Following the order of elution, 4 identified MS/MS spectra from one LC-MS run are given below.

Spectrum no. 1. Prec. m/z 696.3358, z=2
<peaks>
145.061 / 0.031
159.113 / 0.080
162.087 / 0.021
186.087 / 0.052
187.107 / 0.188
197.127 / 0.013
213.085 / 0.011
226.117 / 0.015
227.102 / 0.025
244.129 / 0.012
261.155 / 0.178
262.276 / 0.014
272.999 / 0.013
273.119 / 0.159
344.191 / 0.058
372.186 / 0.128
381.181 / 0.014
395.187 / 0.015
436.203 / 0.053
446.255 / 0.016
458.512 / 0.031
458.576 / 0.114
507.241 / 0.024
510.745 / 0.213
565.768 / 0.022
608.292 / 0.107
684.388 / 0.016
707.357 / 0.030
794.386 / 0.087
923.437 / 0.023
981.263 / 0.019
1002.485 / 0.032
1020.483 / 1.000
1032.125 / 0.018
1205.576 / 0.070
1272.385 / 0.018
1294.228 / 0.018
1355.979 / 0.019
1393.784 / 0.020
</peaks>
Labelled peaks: 1020.48 (y10), 510.75 (y10++), 187.11 (b2), 273.12 (int SGQ), 372.19 (b4), 608.29 (y6), 794.39 (y8), 159.11 (a2), 344.19 (a4), 436.20 (y4), 186.09 (int GQ), 145.06 (int SG), 707.36 (y7), 227.10 (int PQ[Deamidated]), 507.24 (y5), 923.44 (y9), 565.77 (y11-H2O++), 226.12 (b3-H2O), 244.13 (b3)
Putative peptide: VSGQPQ[Deamidated]SVTASSDK, 99%
Residues the ladder does not order: V1-S2, S11-K14

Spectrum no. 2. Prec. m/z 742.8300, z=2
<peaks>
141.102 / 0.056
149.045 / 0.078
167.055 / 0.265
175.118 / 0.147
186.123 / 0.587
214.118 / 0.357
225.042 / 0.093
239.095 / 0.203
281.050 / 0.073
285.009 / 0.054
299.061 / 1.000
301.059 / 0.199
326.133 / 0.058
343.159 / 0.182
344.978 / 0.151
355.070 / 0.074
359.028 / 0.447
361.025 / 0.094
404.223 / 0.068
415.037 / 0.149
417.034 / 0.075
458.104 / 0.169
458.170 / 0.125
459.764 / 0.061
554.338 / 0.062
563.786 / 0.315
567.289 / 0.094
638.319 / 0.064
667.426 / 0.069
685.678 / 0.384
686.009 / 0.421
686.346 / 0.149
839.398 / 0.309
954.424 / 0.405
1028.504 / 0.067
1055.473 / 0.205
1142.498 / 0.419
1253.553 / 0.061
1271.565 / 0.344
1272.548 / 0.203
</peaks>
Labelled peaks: 186.12 (a2), 1142.50 (y10), 954.42 (y8), 214.12 (b2), 839.40 (y7), 1055.47 (y9), 343.16 (b3), 175.12 (y1), 567.29 (y4), 404.22 (y3), 638.32 (y5), 326.13 (b3-NH3)
Putative peptide: NVESTN[Deamidated]SNAYTQR, 90%
Residues the ladder does not order: N1-V2, S7-N8, T11-Q12

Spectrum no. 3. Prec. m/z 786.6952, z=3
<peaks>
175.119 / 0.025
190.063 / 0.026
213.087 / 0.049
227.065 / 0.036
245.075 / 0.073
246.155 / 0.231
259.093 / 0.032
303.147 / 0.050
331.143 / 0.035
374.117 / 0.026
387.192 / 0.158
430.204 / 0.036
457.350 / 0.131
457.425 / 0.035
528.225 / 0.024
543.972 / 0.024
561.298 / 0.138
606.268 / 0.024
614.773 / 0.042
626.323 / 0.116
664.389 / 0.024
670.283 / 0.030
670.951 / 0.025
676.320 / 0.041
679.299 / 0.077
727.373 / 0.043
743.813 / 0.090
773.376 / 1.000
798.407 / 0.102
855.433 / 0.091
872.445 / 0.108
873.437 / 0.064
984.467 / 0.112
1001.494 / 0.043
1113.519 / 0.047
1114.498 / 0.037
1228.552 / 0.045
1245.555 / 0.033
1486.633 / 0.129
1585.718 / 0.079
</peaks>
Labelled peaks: 773.38 (y7), 246.16 (y2), 387.19 (y7++), 561.30 (y5), 1486.63 (b14), 626.32 (b6), 984.47 (b10), 872.45 (y8), 798.41 (b8), 855.43 (b9), 743.81 (b14++), 1585.72 (b15), 679.30 (b13++), 245.08 (int ED), 213.09 (int PD), 1113.52 (b11), 1228.55 (b12), 727.37 (b7), 1001.49 (y9), 614.77 (b12++), 676.32 (y6), 430.20 (b4), 227.07 (int ED-H2O), 1245.56 (y11), 259.09 (int EE), 670.28 (b13-H2O++), 374.12 (int EED), 175.12 (y1), 528.23 (int PDSID), 606.27 (b12-NH3++)
Putative peptide: SGERPVTAGEEDEQ[Deamidated]VPDSIDAR, 99%
Residues the ladder does not order: S1-R4, P5-V6, S18-D20

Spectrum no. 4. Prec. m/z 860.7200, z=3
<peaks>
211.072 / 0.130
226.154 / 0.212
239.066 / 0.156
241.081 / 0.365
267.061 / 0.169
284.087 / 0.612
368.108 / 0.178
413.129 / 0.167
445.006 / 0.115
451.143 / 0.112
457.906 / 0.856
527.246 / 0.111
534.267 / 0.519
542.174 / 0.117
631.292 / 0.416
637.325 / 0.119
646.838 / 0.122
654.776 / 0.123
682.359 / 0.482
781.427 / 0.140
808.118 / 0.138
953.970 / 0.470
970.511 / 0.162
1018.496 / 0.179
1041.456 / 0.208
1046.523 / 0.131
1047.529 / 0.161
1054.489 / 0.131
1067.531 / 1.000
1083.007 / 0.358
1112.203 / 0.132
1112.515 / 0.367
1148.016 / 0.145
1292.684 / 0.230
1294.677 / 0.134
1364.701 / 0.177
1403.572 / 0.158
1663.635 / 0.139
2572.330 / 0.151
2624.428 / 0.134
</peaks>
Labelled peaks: 1067.53 (y9), 534.27 (y9++), 682.36 (y12++), 953.97 (y17++), 631.29 (y5), 1083.01 (y19++), 1292.68 (y11), 1018.50 (y18++), 781.43 (y14++), 646.84 (y11++)
Putative peptide: [Acetyl]-EDEEEDDDVVAPKPPIEPEEEK, 90%
Residues the ladder does not order: E1-E3, P12-K13, P14-E17, P18-K22

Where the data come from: Organism(s): Homo sapiens. Conditions of this sample: strain: U2OS; material: whole cell lysate; method: SILAC (light vs heavy arginine), Q Exactive Top10 DDA. Peptides were generated by digestion with trypsin. Note that fragmentation was by HCD.